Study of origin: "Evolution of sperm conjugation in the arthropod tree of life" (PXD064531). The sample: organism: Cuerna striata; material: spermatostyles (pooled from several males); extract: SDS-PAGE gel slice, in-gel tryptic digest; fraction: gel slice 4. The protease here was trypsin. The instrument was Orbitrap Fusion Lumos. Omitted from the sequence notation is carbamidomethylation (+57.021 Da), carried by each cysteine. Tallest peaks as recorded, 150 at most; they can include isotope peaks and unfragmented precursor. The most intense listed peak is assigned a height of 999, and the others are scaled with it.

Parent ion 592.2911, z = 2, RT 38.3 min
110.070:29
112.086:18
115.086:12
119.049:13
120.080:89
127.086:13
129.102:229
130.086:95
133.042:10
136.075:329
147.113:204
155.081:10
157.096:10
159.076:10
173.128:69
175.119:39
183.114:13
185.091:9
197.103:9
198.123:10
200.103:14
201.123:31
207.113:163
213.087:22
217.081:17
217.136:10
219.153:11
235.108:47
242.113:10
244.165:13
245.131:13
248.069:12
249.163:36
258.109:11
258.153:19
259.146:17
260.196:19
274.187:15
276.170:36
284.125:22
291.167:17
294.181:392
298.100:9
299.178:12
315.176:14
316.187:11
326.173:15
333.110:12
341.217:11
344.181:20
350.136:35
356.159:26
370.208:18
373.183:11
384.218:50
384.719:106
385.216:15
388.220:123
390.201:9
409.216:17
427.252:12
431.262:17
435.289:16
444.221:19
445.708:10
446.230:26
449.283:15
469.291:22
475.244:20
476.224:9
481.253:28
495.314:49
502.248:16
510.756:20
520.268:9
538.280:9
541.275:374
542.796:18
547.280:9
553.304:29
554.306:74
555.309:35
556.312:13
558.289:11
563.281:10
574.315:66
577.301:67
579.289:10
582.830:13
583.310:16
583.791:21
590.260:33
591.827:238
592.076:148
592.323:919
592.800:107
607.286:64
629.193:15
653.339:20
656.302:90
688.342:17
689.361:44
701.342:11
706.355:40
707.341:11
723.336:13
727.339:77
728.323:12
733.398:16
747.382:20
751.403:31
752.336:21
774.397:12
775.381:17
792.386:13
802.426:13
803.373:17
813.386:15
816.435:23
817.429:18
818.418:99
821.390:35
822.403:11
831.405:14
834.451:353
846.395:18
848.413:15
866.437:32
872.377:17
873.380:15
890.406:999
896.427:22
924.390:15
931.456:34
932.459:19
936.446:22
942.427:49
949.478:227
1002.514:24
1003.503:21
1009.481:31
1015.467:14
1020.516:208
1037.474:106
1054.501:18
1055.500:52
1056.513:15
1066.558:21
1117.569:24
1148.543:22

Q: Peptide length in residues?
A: Its length is 10 residues.

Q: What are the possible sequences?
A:
#1 YADTRPADFK: 0.99

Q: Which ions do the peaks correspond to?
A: 112.086 (imm R-NH3), 120.080 (imm F), 129.102 (y1-H2O), 130.086 (y1-NH3), 136.075 (imm Y), 147.113 (y1), 207.113 (a2), 217.081 (int DT), 235.108 (b2), 276.170 (y2-H2O), 284.125 (int PAD), 294.181 (y2), 350.136 (b3), 373.183 (int DTR), 409.216 (y3), 444.221 (int ADTR), 445.708 (b8++), 475.244 (y8++), 502.248 (y9-NH3++), 510.756 (y9++), 577.301 (y5), 579.289 (a5), 590.260 (b5-NH3), 607.286 (b5), 733.398 (y6), 747.382 (a7), 775.381 (b7), 816.435 (y7-H2O), 817.429 (y7-NH3), 834.451 (y7), 890.406 (b8), 931.456 (y8-H2O), 932.459 (y8-H2O isotope), 949.478 (y8), 1002.514 (y9-H2O), 1003.503 (y9-NH3), 1009.481 (a9), 1020.516 (y9), 1037.474 (b9)

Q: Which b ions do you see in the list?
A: b2, b3, b5, b7, b8 and b9.

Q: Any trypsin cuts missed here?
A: No site was missed.

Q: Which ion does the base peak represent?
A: The peak at m/z 890.406 comes from b8, that is, the first 8 residues (YADTRPAD), charge 1+.

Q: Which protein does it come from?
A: Uncharacterized protein (g.19626, A0A1B6G1C7, Cuerna arida), residues 185 to 194.